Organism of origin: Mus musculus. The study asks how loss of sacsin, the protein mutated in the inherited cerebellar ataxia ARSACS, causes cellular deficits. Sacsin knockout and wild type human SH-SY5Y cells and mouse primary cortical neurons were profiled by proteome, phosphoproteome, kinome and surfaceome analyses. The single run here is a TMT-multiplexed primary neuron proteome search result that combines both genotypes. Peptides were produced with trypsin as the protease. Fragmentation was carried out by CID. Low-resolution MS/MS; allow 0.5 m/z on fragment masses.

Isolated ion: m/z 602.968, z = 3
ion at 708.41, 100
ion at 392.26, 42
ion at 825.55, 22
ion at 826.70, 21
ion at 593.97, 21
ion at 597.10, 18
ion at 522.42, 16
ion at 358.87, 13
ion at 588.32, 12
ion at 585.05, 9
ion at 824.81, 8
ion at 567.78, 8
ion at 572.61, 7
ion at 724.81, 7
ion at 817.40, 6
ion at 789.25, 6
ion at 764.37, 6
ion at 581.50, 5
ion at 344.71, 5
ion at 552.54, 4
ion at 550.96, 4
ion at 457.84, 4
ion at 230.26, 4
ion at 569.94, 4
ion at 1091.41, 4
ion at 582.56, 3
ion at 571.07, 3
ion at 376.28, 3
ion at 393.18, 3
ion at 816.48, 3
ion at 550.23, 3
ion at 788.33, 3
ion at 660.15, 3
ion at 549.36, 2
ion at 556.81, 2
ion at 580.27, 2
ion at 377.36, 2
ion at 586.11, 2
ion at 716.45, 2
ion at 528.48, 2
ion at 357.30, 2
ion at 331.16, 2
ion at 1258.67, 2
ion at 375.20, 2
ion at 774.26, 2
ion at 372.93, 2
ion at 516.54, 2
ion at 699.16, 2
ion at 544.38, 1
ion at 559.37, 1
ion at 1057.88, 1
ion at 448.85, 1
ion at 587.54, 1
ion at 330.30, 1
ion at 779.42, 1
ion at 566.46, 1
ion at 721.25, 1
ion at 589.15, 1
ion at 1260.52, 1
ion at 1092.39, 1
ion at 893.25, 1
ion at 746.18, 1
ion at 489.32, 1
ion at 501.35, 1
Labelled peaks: 358.87 = b2 2+, 392.26 = y3, 393.18 = y3 isotope, 457.84 = b4 2+, 522.42 = b5 2+, 597.10 = parent-H2O 3+, 708.41 = b8 2+, 724.81 = y10 2+, 764.37 = y6, 788.33 = b9 2+, 1091.41 = y9, 1092.39 = y9 isotope
Peptide: [TMT6plex]-EK[TMT6plex]PTEC[Carbamidomethyl]PDC[Carbamidomethyl]GR, very strong
Mods: a TMT 6/10/11-plex tag on the N-terminus, a TMT 6/10/11-plex tag on K2, carbamidomethylation on C6 and carbamidomethylation on C9
Formula: C68[13C]8H125N19[15N]2O25S2
Monoisotopic mass: 1805.8806 Da
Share of listed intensity explained: 51%
Backbone bonds with an ion: 6 of 10
Precursor neutral mass: 1805.882 Da